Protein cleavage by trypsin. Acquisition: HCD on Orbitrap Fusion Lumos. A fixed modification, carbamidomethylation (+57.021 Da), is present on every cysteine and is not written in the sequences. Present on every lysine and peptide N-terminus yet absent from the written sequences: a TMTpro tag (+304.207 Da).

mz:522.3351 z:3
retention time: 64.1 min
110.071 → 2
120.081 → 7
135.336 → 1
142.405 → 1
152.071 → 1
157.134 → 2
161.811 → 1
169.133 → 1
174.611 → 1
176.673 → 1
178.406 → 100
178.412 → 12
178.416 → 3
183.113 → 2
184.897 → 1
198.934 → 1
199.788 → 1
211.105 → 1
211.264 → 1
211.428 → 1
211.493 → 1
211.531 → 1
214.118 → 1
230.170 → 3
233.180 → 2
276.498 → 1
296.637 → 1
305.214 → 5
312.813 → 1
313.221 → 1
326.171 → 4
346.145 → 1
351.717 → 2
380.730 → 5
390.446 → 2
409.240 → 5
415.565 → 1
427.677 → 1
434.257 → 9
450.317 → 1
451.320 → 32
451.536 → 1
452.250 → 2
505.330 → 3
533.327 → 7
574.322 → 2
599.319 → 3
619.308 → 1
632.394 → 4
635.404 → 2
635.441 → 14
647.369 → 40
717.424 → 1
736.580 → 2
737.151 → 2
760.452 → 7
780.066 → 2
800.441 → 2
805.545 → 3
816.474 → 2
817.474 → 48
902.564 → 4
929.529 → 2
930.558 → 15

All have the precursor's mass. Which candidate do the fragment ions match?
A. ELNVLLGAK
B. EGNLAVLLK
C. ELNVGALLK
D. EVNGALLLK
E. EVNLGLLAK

EVNLGLLAK, option E.

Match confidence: 99%
Fragment matches:
internal-VN: 214.118
tag ion: 305.214
b1: 434.257
y1: 451.320
a2: 505.330
b2: 533.327
y3: 635.441
b3: 647.369
b4: 760.452
b5-NH3: 800.441
y5: 805.545
b5: 817.474
a6: 902.564
b6: 930.558